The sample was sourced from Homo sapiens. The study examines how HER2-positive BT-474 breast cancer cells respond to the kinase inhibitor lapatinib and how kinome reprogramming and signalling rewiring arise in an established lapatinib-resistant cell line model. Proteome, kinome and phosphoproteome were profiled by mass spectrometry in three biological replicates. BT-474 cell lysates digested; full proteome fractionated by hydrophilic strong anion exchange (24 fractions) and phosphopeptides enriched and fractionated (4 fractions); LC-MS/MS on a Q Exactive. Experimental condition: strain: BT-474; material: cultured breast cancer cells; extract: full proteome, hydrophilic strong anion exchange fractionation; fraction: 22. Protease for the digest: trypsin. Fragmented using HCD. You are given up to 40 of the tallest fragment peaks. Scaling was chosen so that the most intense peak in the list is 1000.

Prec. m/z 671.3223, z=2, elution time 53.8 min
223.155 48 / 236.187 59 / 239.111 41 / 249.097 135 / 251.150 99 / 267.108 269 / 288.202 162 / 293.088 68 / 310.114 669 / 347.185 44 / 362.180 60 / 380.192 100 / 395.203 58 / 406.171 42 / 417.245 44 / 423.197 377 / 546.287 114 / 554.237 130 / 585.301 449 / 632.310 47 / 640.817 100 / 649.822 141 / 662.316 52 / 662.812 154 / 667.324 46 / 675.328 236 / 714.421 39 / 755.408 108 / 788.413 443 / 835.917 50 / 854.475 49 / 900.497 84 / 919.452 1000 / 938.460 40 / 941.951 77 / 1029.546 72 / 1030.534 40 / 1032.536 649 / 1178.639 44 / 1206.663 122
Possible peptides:
  [Carbamyl]-EHLMLEEELR | firm
Mods: carbamylation on the N-terminus
Intensity explained: 72%
Cleavages seen: 8 of 9
From protein: Desmoplakin (DSP, P15924)
Residues: 1716-1725
Species: Homo sapiens
Neutral mass: 1340.630 Da
Fragment ions:
mz,ion
223.155,int HL-CO
251.150,int HL
288.202,y2
310.114,b2
395.203,a3
417.245,y3
423.197,b3
546.287,y4
554.237,b4
585.301,y9++
662.316,precursor-H2O++
662.812,precursor-NH3++
667.324,b5
675.328,y5
788.413,y6
919.452,y7
1032.536,y8